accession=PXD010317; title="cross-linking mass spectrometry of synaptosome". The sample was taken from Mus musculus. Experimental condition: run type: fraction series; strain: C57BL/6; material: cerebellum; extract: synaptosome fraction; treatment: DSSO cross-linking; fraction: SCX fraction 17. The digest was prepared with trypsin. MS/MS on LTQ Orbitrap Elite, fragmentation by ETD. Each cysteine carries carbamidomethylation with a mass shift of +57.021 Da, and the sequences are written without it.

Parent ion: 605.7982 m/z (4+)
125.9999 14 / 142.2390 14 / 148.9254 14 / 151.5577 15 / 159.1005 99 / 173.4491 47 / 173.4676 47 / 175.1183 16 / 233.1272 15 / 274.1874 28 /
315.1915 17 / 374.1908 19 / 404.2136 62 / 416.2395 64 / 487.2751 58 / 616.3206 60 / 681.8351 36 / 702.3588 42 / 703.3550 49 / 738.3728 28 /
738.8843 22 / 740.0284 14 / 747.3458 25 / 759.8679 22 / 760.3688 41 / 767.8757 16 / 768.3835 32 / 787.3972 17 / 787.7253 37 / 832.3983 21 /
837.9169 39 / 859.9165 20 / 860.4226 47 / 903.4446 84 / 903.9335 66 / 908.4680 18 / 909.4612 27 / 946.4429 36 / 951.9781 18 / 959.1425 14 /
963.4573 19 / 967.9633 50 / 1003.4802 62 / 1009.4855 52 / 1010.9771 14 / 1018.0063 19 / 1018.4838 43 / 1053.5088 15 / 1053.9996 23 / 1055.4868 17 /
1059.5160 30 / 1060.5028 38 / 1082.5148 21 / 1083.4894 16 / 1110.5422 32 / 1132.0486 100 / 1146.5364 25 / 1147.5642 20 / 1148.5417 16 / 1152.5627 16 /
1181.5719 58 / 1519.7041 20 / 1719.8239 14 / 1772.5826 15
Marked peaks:
175.12,y1
274.19,y2
159.10,z1
315.19,z3
416.24,z4
487.28,z5
616.32,z6
703.36,z7
832.40,z8
946.44,z9
1059.52,z10
1146.54,z11
702.36,z13(2+)
759.87,z14(2+)
837.92,z15(2+)
951.98,z17(2+)
1009.49,z18(2+)
768.38,z21(3+)
404.21,c4
747.35,c7
903.44,c8
1018.48,c9
681.84,c12(2+)
738.37,c13(2+)
859.92,c15(2+)
967.96,c17(2+)
1003.48,c18(2+)
1054.00,c19(2+)
1082.51,c20(2+)
1132.05,c21(2+)
1147.56,z11+1
Putative IDs:
1) TTPSDVERDRTSLNESEATGVR 0.99
Elemental formula: C96H162N32O41
Calculated monoisotopic mass: 2419.1575 Da
Precursor error: +2.5 ppm
Share of listed intensity explained: 61%
Bonds covered: 17 of 21
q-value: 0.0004
Measured neutral mass: 2419.164 Da